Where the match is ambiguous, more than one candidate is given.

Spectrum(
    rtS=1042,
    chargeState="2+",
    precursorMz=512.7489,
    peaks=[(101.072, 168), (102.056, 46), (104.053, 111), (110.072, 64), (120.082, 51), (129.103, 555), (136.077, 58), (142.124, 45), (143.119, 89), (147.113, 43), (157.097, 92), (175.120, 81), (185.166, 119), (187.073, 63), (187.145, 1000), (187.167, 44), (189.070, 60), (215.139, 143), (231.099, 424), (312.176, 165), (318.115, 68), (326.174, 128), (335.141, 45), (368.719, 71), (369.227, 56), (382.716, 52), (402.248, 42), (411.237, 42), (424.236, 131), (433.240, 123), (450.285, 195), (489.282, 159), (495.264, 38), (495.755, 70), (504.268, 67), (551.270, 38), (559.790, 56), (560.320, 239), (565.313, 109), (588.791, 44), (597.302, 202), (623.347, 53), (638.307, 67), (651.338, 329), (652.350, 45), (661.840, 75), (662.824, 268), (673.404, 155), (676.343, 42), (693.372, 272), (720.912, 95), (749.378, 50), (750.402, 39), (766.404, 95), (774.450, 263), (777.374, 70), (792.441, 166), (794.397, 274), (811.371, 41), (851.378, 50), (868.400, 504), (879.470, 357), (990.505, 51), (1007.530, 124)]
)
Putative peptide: GVGYRFNPD
Posterior probability: 0.90
Could also be: none
Modifications: none
Chemical formula: C46H65N13O14
Monoisotopic mass: 1023.4774 Da
Intensity explained: 25%
From protein: Stage 0 sporulation protein A homolog (DEACI_1649, A0A8S0XBA9)
Fragment matches: immonium F = 120.082, a2 = 129.103, immonium Y = 136.077, b2 = 157.097, y2 = 231.099, a7 = 766.404, b7-NH3 = 777.374, b7 = 794.397, y6 = 811.371, y7-NH3 = 851.378, y7 = 868.400
Likely also present: TIMGEQSVQDFRK [z=3] - y1 = 147.113, b2 = 215.139, y3 = 450.285, y4 = 565.313, y5 = 693.372, y6 = 792.441, y7 = 879.470, y8 = 1007.530

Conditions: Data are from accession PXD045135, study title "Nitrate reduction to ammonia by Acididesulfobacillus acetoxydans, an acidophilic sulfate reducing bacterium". Organism of origin: Acididesulfobacillus acetoxydans. Acididesulfobacillus acetoxydans, an acidophilic sulfate reducer, was grown with nitrate or sulfate as electron acceptor to find enzymes of dissimilatory nitrate reduction to ammonium. Comparative proteomics of four biological replicates per condition was performed. The sample: strain: DSM 29876; material: cells; medium: anoxic basal medium with glycerol and yeast extract; time: mid-exponential phase; treatment: nitrate as electron acceptor (20 mM nitrate). Enzymatic digestion was performed using trypsin. The measurements used Orbitrap Exploris 480 as the mass spectrometer and HCD for fragmentation.